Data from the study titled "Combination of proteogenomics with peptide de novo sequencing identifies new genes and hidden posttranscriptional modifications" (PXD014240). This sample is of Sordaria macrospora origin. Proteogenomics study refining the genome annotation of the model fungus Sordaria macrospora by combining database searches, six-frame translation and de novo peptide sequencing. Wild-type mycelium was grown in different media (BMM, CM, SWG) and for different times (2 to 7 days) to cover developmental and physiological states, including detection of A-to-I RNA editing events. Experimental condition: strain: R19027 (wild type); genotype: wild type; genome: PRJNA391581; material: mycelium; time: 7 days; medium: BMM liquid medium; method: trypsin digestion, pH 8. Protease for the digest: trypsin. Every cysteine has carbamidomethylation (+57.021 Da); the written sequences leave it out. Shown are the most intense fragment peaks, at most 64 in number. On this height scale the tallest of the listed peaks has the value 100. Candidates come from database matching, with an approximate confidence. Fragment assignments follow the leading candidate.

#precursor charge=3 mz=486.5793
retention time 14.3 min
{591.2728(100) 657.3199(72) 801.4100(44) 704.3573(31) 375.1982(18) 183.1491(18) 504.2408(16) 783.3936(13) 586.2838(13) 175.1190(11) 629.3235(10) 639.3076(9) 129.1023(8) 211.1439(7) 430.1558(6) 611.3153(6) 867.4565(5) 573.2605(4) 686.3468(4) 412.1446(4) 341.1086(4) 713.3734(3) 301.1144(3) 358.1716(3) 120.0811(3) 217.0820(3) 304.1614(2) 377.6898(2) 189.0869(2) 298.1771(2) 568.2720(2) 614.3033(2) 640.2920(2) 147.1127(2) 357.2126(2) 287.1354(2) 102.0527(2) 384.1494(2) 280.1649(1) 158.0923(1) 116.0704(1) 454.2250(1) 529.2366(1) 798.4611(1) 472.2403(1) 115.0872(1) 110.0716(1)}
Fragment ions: y1 +R at 175.1190 | y2 +E at 304.1614 | y3 +A at 375.1982 | y4 +E at 504.2408 | y5 +S at 591.2728 | y6 +L at 704.3573 | y7 +P at 801.4100 | b3 +KVE at 357.2126 | b4 +N[Deamidated] at 472.2403 | b6 +GG at 586.2838 | b7 +A at 657.3199 | b8^2 +P at 377.6898 | b9 +L at 867.4565 | y1-17 at 158.0923 | y2-17 at 287.1354 | y3-17 at 358.1716 | y5-18 at 573.2605 | y6-18 at 686.3468 | y7-18 at 783.3936 | b2-17 at 211.1439 | b4-18 at 454.2250 | b6-18 at 568.2720 | b7-18 at 639.3076 | b7-17 at 640.2920 | a7 at 629.3235 | int SE-28 at 189.0869 | int SE at 217.0820 | int PLS-18 at 280.1649 | int PLS at 298.1771 | int N[Deamidated]GGA at 301.1144
First choice: KVEN[Deamidated]GGAPLSEAER
Estimated confidence: 0.98
Not ruled out: none found
Mods: deamidation on N4
Chemical formula: C60H100N18O24
Theoretical neutral mass: 1456.7158 Da
Precursor error: +0.2 ppm
Intensity explained: 86%
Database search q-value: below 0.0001
Protein: Pre-mRNA-splicing factor (SMACR_02141, A0A8S8ZTB4)
Position in protein: 573-586
Precursor neutral mass: 1456.716 Da